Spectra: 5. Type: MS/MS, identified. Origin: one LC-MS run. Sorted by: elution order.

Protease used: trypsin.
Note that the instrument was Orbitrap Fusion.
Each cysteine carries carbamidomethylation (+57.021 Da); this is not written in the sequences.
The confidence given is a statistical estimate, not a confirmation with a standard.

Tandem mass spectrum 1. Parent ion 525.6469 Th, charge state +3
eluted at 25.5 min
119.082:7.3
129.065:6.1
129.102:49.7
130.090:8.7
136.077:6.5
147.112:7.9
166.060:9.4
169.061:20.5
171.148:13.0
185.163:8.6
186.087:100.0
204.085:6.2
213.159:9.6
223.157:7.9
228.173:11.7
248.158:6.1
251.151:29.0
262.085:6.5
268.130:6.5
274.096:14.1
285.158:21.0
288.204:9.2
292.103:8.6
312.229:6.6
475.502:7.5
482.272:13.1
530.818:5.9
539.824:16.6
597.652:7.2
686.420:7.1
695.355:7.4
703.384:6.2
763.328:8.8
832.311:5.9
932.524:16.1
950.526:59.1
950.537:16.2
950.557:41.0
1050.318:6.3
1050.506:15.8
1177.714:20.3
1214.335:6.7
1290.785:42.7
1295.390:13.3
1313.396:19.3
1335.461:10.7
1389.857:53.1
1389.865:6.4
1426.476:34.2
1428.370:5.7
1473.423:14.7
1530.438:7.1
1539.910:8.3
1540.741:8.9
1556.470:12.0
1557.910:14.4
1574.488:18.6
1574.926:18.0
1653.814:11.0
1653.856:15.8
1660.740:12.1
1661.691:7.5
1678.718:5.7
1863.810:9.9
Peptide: GQVLVKPGSVKPHTK (0.99)
Share of listed intensity explained: 43%
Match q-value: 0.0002
Peak labels:
ion	m/z
y1-H2O	129.10
y1	147.11
b2-NH3	169.06
b2	186.09
y2	248.16
b3-NH3	268.13
b3	285.16
int VLV	312.23
y4	482.27
y10-H2O 2+	530.82
y10 2+	539.82
y13-H2O 2+	686.42
y9-H2O	932.52
y9	950.54
y11	1177.71
y12	1290.79
y13	1389.86
precursor	1574.93

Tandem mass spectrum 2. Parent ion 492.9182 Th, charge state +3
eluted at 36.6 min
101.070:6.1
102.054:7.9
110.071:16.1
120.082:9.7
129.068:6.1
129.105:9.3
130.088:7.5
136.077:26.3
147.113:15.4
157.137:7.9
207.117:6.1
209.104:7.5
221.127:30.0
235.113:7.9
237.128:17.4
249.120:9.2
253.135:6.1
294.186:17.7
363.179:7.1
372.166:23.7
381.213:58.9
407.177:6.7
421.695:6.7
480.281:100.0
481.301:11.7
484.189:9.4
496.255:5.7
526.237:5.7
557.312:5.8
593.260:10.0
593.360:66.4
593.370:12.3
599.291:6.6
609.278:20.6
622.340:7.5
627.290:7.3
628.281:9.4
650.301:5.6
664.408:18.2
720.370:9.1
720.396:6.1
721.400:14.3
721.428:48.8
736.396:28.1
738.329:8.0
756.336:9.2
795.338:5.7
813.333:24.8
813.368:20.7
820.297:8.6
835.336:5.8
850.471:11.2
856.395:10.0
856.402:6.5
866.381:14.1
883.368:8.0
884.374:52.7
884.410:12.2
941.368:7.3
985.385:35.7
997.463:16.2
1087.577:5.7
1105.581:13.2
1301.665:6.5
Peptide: YAHPGTEGAIVSFK (0.99)
Share of listed intensity explained: 60%
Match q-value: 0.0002
Peak labels:
ion	m/z
immonium E	102.05
immonium H	110.07
immonium F	120.08
y1-NH3	130.09
immonium Y	136.08
y1	147.11
int AH	209.10
b4 2+	235.11
y2	294.19
int AHPG	363.18
b3	372.17
y3	381.21
b8 2+	407.18
y4	480.28
y10-NH3 2+	496.26
b5	526.24
y5	593.37
a6	599.29
b6-H2O	609.28
b6	627.29
y6	664.41
y7	721.43
b7-H2O	738.33
b7	756.34
b8-H2O	795.34
b8	813.37
y8	850.47
a9	856.40
b9-H2O	866.38
b9	884.37
b10	997.46
y11-H2O	1087.58
y11	1105.58

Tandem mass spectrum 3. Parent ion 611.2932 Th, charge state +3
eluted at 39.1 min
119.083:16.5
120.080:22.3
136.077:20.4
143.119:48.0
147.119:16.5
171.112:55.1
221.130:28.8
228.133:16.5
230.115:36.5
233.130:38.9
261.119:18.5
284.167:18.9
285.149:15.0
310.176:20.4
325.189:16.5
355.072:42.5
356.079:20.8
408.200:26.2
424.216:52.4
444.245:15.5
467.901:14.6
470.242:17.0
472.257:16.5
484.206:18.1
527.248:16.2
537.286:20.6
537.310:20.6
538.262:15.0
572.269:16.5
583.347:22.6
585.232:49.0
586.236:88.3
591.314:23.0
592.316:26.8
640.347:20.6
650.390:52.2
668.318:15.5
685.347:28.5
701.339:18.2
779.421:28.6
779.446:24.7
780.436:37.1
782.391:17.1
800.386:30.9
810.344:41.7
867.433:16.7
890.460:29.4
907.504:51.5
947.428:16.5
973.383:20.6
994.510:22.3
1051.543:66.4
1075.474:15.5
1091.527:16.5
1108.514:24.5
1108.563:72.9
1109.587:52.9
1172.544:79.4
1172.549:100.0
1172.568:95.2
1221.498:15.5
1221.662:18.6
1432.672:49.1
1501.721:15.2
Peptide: AVTQPYPGAFCAVGEHK (0.99)
Share of listed intensity explained: 23%
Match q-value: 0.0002
Peak labels:
ion	m/z
immonium F	120.08
immonium Y	136.08
a2	143.12
b2	171.11
int AVG	228.13
y2	284.17
y4	470.24
y10 2+	538.26
y6	640.35
y12 2+	668.32
y7	800.39
b9-H2O	867.43
y8	947.43
y11	1172.55
y13	1432.67

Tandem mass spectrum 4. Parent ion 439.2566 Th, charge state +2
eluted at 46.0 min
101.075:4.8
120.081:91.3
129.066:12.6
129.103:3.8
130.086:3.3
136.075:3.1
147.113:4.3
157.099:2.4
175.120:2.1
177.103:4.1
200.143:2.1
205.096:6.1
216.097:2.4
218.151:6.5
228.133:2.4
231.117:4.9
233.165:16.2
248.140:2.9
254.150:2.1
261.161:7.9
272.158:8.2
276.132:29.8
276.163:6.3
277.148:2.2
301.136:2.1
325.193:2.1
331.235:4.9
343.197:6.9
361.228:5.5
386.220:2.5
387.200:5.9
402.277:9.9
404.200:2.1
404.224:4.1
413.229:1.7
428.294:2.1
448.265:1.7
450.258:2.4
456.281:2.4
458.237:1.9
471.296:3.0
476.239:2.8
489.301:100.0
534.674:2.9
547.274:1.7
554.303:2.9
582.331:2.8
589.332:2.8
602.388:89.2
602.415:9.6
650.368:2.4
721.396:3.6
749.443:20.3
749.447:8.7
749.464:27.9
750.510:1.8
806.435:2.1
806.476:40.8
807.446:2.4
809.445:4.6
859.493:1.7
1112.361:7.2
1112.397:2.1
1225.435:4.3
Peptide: AGFLSALAK (0.99)
Share of listed intensity explained: 74%
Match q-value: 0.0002
Peak labels:
ion	m/z
immonium F	120.08
b2	129.07
y1-H2O	129.10
y1-NH3	130.09
y1	147.11
int GF-CO	177.10
int GF	205.10
y2	218.15
int FL-CO	233.17
a3	248.14
int FL	261.16
b3	276.13
y3	331.24
int SALA	343.20
y4	402.28
b5-H2O	458.24
y5-H2O	471.30
y5	489.30
y6	602.39
y7	749.46
y8	806.48

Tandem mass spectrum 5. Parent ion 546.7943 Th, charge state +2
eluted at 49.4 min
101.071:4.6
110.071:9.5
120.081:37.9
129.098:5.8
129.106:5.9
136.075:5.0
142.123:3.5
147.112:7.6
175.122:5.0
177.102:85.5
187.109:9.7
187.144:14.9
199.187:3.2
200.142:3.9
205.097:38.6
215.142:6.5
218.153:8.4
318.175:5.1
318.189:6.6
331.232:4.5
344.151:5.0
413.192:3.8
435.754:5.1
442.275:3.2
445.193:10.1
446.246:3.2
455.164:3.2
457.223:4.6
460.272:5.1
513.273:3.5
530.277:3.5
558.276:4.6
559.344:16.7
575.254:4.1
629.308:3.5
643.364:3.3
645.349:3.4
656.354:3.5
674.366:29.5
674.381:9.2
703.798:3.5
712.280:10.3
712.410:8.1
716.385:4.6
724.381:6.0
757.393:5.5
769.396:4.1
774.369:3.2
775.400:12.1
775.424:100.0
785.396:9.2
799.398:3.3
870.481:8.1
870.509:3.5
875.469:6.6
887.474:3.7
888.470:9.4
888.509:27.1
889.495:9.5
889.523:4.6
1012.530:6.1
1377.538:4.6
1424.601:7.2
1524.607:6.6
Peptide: GFLTDVEIAK (0.99)
Share of listed intensity explained: 59%
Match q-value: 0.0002
Peak labels:
ion	m/z
immonium F	120.08
y1	147.11
a2	177.10
b2	205.10
y2	218.15
b3	318.18
y3	331.23
y8-H2O 2+	435.75
y4-H2O	442.28
int TDVE	445.19
y4	460.27
y5	559.34
y6-H2O	656.35
y6	674.37
y7	775.42
y8-H2O	870.48
y8	888.51